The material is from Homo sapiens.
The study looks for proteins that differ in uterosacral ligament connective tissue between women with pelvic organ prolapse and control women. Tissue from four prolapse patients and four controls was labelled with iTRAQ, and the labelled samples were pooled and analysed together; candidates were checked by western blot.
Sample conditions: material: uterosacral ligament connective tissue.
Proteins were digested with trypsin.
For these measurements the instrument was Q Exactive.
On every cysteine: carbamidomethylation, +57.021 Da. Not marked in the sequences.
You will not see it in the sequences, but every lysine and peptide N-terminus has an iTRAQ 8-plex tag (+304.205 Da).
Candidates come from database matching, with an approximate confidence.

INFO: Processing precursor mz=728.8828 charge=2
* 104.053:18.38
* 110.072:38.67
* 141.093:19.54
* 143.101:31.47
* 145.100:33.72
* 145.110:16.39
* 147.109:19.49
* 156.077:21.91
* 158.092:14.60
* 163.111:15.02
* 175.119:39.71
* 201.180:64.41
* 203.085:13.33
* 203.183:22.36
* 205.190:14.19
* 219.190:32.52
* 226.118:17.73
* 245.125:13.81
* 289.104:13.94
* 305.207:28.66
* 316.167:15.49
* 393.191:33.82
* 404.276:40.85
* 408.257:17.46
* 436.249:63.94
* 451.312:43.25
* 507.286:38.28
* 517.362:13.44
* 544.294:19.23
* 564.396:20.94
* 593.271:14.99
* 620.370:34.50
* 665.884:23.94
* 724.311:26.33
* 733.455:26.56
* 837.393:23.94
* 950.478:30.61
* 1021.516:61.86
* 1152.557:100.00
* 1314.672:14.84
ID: MALLMAEMSR (almost certain, 99%)
PTMs: only the fixed ones
Formula: C54[13C]7H109N16[15N]O17S3
Theoretical neutral mass: 1455.7555 Da
Bond coverage: 7 of 9
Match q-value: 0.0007
From protein: Vinculin (VCL, P18206)
Protein positions: 994-1003
Species: Homo sapiens
Observed mass: 1455.751 Da
Order not shown by the fragments: A6-E7, M8-S9
Fragment ions: 104.053 (imm(M)), 158.092 (y1-NH3), 175.119 (y1), 245.125 (y2-NH3), 316.167 (LMA internal), 393.191 (y3), 408.257 (a1), 436.249 (b1), 507.286 (b2), 593.271 (y5), 620.370 (b3), 724.311 (y6), 733.455 (b4), 837.393 (y7), 950.478 (y8), 1021.516 (y9)